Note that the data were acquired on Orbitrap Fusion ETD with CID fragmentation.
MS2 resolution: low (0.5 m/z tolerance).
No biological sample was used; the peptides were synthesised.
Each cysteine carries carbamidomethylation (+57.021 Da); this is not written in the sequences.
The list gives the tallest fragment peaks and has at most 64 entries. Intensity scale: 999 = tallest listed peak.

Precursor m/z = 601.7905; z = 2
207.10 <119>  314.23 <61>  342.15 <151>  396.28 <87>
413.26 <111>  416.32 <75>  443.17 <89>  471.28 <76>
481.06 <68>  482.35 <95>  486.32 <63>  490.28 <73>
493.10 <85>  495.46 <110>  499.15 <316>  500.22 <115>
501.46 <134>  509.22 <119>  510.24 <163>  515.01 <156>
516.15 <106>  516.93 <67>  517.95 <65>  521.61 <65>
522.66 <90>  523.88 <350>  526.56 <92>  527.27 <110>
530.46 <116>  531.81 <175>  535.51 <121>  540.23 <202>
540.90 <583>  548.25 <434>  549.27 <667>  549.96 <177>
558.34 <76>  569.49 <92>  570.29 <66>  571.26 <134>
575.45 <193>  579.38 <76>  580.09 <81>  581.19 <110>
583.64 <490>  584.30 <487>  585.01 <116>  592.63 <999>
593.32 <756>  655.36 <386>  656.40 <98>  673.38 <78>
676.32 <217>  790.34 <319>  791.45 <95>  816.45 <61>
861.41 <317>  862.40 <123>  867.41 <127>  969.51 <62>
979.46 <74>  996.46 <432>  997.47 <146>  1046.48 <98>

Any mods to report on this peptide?
None to report.

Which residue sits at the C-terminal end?
Serine (S).

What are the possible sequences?
GVGQANKPDETS 0.99

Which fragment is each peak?
207.10 -> y2 | 548.25 -> y5 | 676.32 -> y6 | 790.34 -> y7 | 861.41 -> y8 | 495.46 -> y9^2 | 1046.48 -> y10 | 523.88 -> y10^2 | 342.15 -> b4 | 413.26 -> b5 | 527.27 -> b6 | 655.36 -> b7 | 867.41 -> b9 | 996.46 -> b10 | 549.27 -> b11^2 | 486.32 -> y9-H2O^2 | 396.28 -> b5-NH3 | 509.22 -> b6-H2O | 510.24 -> b6-NH3 | 979.46 -> b10-NH3 | 314.23 -> a4 | 592.63 -> parent-H2O^2 | 656.40 -> b7 iso1 | 791.45 -> y7 iso1 | 862.40 -> y8 iso1 | 997.47 -> b10 iso1

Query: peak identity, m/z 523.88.
The peak at m/z 523.88 is assigned to y10^2, which represents the last 10 residues (GQANKPDETS), charge 2+.

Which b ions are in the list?
b4, b5, b6, b7, b9, b10 and b11.